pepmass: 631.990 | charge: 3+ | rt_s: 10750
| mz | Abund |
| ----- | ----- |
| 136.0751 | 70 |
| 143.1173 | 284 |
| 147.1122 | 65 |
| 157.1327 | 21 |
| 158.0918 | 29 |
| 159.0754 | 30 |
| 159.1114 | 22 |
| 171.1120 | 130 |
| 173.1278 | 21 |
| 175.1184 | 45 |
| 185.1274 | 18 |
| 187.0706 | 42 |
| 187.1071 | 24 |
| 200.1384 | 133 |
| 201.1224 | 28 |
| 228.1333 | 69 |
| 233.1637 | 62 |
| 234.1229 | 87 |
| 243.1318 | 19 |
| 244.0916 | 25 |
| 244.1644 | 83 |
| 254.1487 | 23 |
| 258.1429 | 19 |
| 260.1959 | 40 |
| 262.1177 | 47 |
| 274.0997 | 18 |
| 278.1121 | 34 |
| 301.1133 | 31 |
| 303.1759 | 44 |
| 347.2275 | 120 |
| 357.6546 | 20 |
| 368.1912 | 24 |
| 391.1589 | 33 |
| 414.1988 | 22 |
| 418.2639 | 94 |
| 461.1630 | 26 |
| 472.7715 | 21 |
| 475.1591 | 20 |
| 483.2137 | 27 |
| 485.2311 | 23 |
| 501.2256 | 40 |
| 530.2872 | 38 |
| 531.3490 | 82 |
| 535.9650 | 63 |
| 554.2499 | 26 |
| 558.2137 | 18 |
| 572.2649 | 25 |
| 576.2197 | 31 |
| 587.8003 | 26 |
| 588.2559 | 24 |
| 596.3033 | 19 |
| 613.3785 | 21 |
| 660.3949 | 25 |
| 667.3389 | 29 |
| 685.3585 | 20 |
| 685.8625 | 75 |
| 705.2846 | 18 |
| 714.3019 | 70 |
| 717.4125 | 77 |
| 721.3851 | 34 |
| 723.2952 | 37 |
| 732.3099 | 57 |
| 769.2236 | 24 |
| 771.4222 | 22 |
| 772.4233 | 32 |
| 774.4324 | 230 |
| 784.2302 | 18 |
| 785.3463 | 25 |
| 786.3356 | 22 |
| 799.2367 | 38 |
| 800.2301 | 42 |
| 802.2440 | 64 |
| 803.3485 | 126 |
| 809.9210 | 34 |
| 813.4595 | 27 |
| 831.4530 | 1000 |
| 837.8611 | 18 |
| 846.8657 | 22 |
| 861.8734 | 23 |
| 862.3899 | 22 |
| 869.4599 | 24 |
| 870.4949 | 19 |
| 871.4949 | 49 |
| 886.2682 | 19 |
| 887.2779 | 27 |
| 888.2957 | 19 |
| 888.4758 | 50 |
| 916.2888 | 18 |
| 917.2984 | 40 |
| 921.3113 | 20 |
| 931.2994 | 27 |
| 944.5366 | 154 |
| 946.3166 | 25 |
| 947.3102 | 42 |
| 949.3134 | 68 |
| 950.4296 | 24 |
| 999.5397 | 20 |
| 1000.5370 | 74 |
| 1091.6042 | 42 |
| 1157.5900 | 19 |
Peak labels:
* 147.1122 = y1+ +K
* 260.1959 = y2+ +L
* 347.2275 = y3+ +S
* 418.2639 = y4+ +A
* 531.3490 = y5+ +L
* 660.3949 = y6+ +E
* 717.4125 = y7+ +G
* 774.4324 = y8+ +G
* 831.4530 = y9+ +G
* 944.5366 = y10+ +I
* 472.7715 = y10++
* 1091.6042 = y11+ +F
* 228.1333 = b2+ +[Carbamidomethyl]-AV
* 501.2256 = b5+ +SAD
* 588.2559 = b6+ +S
* 732.3099 = b8+ +SG
* 803.3485 = b9+ +A
* 201.1224 = y4-NH3++
* 368.1912 = b4-H2O+
* 483.2137 = b5-H2O+
* 714.3019 = b8-H2O+
* 785.3463 = b9-H2O+
* 200.1384 = a2+
* 143.1173 = IG-CO internal
* 157.1327 = LA-CO internal
* 159.0754 = SA internal
* 159.1114 = VS-CO internal
* 171.1120 = IG internal
* 185.1274 = LA internal
* 187.0706 = AD internal
* 187.1071 = VS internal
* 243.1318 = EL internal
* 244.0916 = GGE internal
* 258.1429 = VSA internal
* 274.0997 = SAD internal
* 301.1133 = GGGE internal
Best candidate: [Carbamidomethyl]-AVSADSSGAFIGGGELASLK
Confidence: possible, 55%
Alternatives: AVSAD[Carbamidomethyl]SSGAFIGGGELASLK (unlikely, 5%)
Observed mass: 1892.948 Da

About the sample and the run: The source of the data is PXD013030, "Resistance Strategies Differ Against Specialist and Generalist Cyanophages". Sample conditions: organism: Synechococcus; treatment: cyanophage infection. Proteins were proteolysed with trypsin. Acquisition: HCD on Q Exactive.